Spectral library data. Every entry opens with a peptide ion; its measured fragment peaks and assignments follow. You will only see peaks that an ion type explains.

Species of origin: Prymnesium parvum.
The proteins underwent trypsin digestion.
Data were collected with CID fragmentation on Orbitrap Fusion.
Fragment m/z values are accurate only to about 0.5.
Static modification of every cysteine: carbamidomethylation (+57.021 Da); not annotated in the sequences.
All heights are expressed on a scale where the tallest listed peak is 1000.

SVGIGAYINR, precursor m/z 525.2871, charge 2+
159.13:146 (a(2)+)
187.17:177 (b(2)+)
244.15:182 (b(3)+)
289.16:99 (y(2)+)
329.26:378 (a(4)+)
357.24:400 (b(4)+)
358.17:55 (b(4)+ M+1)
396.27:43 (b(5)-H2O+)
397.17:14 (b(5)-H2O+ M+1)
402.30:98 (y(3)+)
403.25:25 (y(3)+ M+1)
414.28:67 (b(5)+)
432.22:177 (y(8)++)
467.24:60 (b(6)-H2O+)
468.21:25 (b(6)-H2O+ M+1)
485.25:70 (b(6)+)
486.34:13 (b(6)+ M+1)
516.30:124 (p-H2O++)
565.33:205 (y(4)+)
566.19:69 (y(4)+ M+1)
630.33:37 (b(7)-H2O+)
636.37:105 (y(5)+)
648.34:41 (b(7)+)
649.40:11 (b(7)+ M+1)
693.41:1000 (y(6)+)
694.36:372 (y(6)+ M+1)
761.43:36 (b(8)+)
806.47:47 (y(7)+)
807.42:17 (y(7)+ M+1)
863.55:450 (y(8)+)
864.51:268 (y(8)+ M+1)
Est. probability: 99%

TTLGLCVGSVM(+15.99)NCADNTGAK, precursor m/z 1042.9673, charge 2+
646.44:39 (b(6)+)
836.51:69 (y(8)+)
933.38:66 (y(9)-NH3+)
942.02:181 (y(18)++)
950.47:117 (y(9)+)
1034.18:80 (p-H2O++)
1097.42:251 (y(10)+)
1196.52:72 (y(11)+)
1249.51:43 (b(12)+)
1283.56:174 (y(12)+)
1322.68:55 (y(13)-H2O+)
1340.64:1000 (y(13)+)
1439.56:170 (y(14)+)
1595.75:53 (b(15)+)
1599.72:62 (y(15)+)
1709.82:54 (b(16)+)
Est. probability: 99%

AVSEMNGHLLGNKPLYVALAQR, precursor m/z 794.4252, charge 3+
558.39:216 (y(5)+)
579.89:227 (y(10)++)
657.47:125 (y(6)+)
665.37:304 (y(12)++)
820.50:354 (y(7)+)
933.61:105 (y(8)+)
939.46:219 (b(9)+)
998.11:224 (y(18)++)
1030.70:1000 (y(9)+)
1031.58:144 (y(9)+ M+1)
1106.05:580 (y(20)++)
1223.54:178 (b(12)+)
Est. probability: 99%

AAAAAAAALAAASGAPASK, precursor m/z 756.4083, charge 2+
234.19:35 (y(2)+)
356.16:38 (b(5)+)
384.21:60 (y(4)-H2O+)
402.25:1000 (y(4)+)
403.17:147 (y(4)+ M+1)
473.29:124 (y(5)+)
498.17:32 (b(7)+)
530.35:363 (y(6)+)
531.36:81 (y(6)+ M+1)
569.26:48 (b(8)+)
617.39:195 (y(7)+)
670.28:38 (y(8)-H2O+)
682.41:84 (b(9)+)
683.22:29 (b(9)+ M+1)
688.38:96 (y(8)+)
689.33:44 (y(8)+ M+1)
747.41:179 (p-H2O++)
824.52:93 (b(11)+)
825.51:35 (b(11)+ M+1)
830.42:88 (y(10)+)
895.56:188 (b(12)+)
943.56:30 (y(11)+)
982.56:241 (b(13)+)
983.50:82 (b(13)+ M+1)
1021.66:95 (b(14)-H2O+)
1039.68:36 (b(14)+)
1092.54:38 (b(15)-H2O+)
1110.56:716 (b(15)+)
1111.54:478 (b(15)+ M+1)
1278.61:39 (b(17)+)
Est. probability: 99%

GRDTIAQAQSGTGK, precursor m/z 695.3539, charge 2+
305.20:403 (y(3)+)
329.20:397 (b(3)+)
431.27:272 (y(5)-H2O+)
449.24:688 (y(5)+)
543.31:432 (b(5)+)
630.30:405 (y(7)-H2O+)
648.28:353 (y(7)+)
742.41:683 (b(7)+)
743.25:395 (b(7)+ M+1)
759.52:222 (y(8)-NH3+)
813.50:518 (b(8)+)
847.44:560 (y(9)+)
941.37:190 (b(9)+)
942.50:1000 (y(10)-H2O+)
Est. probability: 99%